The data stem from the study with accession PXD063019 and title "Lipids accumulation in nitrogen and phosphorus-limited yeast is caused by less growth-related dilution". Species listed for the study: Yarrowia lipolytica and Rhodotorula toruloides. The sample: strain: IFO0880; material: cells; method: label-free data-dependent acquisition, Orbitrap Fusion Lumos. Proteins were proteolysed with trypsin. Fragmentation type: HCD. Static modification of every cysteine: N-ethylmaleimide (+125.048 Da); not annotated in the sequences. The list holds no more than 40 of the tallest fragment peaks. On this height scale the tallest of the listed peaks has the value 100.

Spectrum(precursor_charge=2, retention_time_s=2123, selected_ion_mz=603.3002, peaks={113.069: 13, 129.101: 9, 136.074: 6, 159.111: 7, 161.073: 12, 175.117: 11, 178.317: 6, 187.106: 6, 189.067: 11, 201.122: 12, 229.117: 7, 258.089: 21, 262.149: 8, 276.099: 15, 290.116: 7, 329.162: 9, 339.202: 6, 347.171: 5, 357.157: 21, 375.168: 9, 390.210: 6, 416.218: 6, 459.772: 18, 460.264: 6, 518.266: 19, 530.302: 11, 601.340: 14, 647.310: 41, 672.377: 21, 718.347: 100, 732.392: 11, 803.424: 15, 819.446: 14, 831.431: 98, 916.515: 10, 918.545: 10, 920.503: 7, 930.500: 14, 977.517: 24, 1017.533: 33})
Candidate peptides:
#1 GMSVLAEQQSR - firm
Mods: none; Theoretical neutral mass: 1204.5870 Da; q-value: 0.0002
Fragment matches: 718.347 is y(6), 831.431 is y(7), 647.310 is y(5), 1017.533 is y(9), 357.157 is b(4)-H2O, 258.089 is b(3)-H2O, 518.266 is y(4), 276.099 is b(3), 930.500 is y(8), 161.073 is a(2), 175.117 is y(1), 189.067 is b(2), 375.168 is b(4), 262.149 is y(2), 159.111 is SV-CO internal, 390.210 is y(3), 187.106 is SV internal, 416.218 is y(7)^2, 347.171 is a(4)